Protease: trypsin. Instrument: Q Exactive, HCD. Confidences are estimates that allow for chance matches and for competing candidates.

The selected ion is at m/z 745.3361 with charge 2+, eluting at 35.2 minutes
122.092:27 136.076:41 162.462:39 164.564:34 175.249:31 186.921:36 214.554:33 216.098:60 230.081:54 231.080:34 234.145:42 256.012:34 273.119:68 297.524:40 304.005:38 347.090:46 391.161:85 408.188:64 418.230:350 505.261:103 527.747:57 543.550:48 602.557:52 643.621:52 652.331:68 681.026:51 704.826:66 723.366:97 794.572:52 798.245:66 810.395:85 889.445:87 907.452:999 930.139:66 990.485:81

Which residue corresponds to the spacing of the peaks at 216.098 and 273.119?
Measured gap 57.021 versus residue mass 57.021: a match to glycine (G).

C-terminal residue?
Residue: lysine (K).

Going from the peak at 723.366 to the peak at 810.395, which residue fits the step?
The residue matching the gap of 87.029 is serine (S), residue mass 87.032.

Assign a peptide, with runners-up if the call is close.
#1 TNGYM(+15.99)PSAFSPSSK | secure

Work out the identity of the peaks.
234.145 (y2+ +SK) | 418.230 (y4+ +PS) | 505.261 (y5+ +S) | 652.331 (y6+ +F) | 723.366 (y7+ +A) | 810.395 (y8+ +S) | 907.452 (y9+ +P) | 527.747 (y10++ +M(+15.99)) | 216.098 (b2+ +TN) | 273.119 (b3+ +G) | 889.445 (y9-H2O+) | 990.485 (y10-CH4SO+) | 136.076 (imm(Y))

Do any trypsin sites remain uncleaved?
None were missed.